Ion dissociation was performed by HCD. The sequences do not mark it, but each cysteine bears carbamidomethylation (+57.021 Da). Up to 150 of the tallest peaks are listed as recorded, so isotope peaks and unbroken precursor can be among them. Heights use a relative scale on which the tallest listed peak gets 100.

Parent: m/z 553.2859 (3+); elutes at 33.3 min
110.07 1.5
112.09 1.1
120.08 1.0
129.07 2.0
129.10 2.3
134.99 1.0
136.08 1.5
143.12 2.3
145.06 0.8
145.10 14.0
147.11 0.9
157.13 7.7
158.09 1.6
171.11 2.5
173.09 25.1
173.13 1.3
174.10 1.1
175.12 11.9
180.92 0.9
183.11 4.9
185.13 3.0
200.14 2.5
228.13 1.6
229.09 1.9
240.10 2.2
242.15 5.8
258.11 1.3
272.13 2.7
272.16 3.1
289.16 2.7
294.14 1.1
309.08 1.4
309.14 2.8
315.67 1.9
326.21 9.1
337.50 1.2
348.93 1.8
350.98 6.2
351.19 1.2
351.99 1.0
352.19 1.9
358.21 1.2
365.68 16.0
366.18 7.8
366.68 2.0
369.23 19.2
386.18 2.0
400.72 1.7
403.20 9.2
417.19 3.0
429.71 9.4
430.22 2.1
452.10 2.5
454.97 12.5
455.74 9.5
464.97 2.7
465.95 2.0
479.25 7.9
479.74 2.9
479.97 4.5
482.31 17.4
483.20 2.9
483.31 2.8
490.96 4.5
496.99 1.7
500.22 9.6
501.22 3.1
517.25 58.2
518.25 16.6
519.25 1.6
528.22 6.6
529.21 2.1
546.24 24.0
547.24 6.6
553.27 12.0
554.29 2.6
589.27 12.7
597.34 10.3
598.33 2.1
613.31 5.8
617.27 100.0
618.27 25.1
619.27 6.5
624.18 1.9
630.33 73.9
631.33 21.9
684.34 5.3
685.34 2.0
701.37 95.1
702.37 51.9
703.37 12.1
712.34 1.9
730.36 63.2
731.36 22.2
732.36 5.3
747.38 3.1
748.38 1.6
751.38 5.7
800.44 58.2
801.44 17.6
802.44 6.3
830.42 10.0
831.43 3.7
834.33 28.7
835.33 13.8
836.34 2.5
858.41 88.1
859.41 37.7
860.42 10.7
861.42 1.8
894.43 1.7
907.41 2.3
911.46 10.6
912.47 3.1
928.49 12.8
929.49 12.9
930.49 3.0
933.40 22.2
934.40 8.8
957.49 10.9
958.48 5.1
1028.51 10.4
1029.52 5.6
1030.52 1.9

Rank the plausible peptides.
RMEEALQVAINNNR
Match probability: 99%

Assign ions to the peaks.
112.09 R-NH3 immonium | 143.12 int VA-CO | 157.13 int AL-CO | 158.09 y1-NH3 | 171.11 int VA | 175.12 y1 | 185.13 int AL | 200.14 int QV-CO | 228.13 int QV | 229.09 int NN | 242.15 int LQ | 272.13 y2-NH3 | 289.16 y2 | 309.14 b5++ | 315.67 y5++ | 351.19 y6++ | 365.68 b6++ | 366.18 b6++ iso1 | 366.68 b6++ iso2 | 386.18 y3-NH3 | 400.72 y7++ | 403.20 y3 | 417.19 b3 | 429.71 b7++ | 430.22 b7++ iso1 | 479.25 b8++ | 479.74 b8++ iso1 | 500.22 y4-NH3 | 517.25 y4 | 518.25 y4 iso1 | 529.21 b4-NH3 | 546.24 b4 | 547.24 b4 iso1 | 589.27 a5 | 613.31 y5-NH3 | 617.27 b5 | 618.27 b5 iso1 | 619.27 b5 iso2 | 630.33 y5 | 631.33 y5 iso1 | 684.34 y6-NH3 | 685.34 y6-NH3 iso1 | 701.37 y6 | 702.37 y6 iso1 | 703.37 y6 iso2 | 712.34 b6-H2O | 730.36 b6 | 731.36 b6 iso1 | 732.36 b6 iso2 | 751.38 y13++ | 800.44 y7 | 801.44 y7 iso1 | 802.44 y7 iso2 | 830.42 a7 | 831.43 a7 iso1 | 858.41 b7 | 859.41 b7 iso1 | 860.42 b7 iso2 | 861.42 b7 iso3 | 911.46 y8-NH3 | 912.47 y8-NH3 iso1 | 928.49 y8 | 929.49 a8 | 930.49 a8 iso1 | 957.49 b8 | 958.48 b8 iso1 | 1028.51 b9 | 1029.52 b9 iso1 | 1030.52 b9 iso2

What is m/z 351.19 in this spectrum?
Peak m/z 351.19 -> y6++: the last 6 residues (AINNNR), charge 2+.

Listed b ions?
b3, b4, b5, b6, b7, b8 and b9.

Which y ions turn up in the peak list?
y1, y2, y3, y4, y5, y6, y7, y8 and y13.